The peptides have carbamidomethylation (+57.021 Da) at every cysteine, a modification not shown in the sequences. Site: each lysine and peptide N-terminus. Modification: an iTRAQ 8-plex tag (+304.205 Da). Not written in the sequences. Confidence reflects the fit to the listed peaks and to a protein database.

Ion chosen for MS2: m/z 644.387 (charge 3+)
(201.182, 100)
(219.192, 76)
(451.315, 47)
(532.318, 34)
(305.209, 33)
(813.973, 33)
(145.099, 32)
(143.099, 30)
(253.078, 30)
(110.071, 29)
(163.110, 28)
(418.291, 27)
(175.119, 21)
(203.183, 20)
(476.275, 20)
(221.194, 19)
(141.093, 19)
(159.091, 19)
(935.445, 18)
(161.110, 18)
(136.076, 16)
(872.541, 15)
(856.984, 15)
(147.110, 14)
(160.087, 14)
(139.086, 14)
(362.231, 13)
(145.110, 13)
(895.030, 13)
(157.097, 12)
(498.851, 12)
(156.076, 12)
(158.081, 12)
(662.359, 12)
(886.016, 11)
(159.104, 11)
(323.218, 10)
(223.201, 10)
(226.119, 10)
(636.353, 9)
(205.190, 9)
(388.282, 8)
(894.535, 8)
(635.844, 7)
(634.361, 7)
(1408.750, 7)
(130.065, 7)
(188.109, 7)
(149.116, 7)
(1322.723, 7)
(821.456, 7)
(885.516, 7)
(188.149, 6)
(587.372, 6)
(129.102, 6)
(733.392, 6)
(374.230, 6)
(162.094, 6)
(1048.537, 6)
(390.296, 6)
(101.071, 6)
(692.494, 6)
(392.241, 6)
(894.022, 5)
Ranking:
1. GNWASDLKK (very high, 99%)
Modifications: only the fixed ones | Chemical formula: C66[13C]21H143N22[15N]3O23 | Cleavages seen: 7 of 8 | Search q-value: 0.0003 | Observed mass: 1930.139 Da | Order not fixed by the main ion series: S5-D6
Peak identities: 159.09 is imm(W); 305.21 is whole tag; 362.23 is b1; 451.32 is y1; 476.28 is b2; 498.85 is y3 2+; 634.36 is a3; 662.36 is b3; 733.39 is b4; 935.45 is b6; 1048.54 is b7

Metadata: Sample from Penaeus vannamei. Experimental condition: material: hepatopancreas; treatment: white spot syndrome virus infection; time: 12 h post infection. Enzymatic digestion was performed using trypsin. The mass spectrometer used for acquisition was Q Exactive HF.